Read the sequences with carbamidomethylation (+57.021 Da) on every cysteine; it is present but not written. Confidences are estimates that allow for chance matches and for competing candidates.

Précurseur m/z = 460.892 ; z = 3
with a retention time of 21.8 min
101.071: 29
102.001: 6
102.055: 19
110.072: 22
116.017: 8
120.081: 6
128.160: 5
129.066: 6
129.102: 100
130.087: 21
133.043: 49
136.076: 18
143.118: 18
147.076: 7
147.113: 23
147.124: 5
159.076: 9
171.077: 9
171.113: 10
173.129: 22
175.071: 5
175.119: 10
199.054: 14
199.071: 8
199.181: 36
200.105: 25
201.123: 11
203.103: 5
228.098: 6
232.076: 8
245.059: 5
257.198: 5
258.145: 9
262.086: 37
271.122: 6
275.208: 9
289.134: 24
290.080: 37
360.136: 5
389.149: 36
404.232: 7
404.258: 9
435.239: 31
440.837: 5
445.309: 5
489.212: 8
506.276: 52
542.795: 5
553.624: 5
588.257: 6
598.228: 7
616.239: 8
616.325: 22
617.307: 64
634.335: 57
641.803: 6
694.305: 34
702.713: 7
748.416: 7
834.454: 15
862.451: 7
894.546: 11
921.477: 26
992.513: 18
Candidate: CEVASSIQACKK
Confidence in the match: almost certain
Mods: only the fixed ones
Calculated mass: 1379.6537 Da
Matched intensity: 71%
Bond coverage: 9 of 11
Protein match: Calcium-transporting ATPase (SMA1, Q27779)
Location: 607-618
Residues the ladder does not order: C1-E2, S6-I7
Identified fragments:
Q immonium 101.071
E immonium 102.055
y1-H2O 129.102
y1-NH3 130.087
a1 133.043
int(VA-CO) 143.118
int(SS-CO) 147.076
y1 147.113
int(AS) 159.076
int(VA) 171.113
int(SI-CO) 173.129
int(SS) 175.071
int(QA) 200.105
int(SI) 201.123
int(AC) 232.076
y2-H2O 257.198
int(VAS) 258.145
a2 262.086
y2 275.208
int(CK) 289.134
b2 290.080
int(QAC) 360.136
b3 389.149
y3 435.239
y4 506.276
b6-H2O 616.239
y5-NH3 617.307
y5 634.335
y7 834.454
y8 921.477
y9 992.513

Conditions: Source species: Schistosoma mansoni. Conditions of this sample: material: esophageal fragment; time: adult, 45 days after mouse infection. Peptides were produced with trypsin as the protease.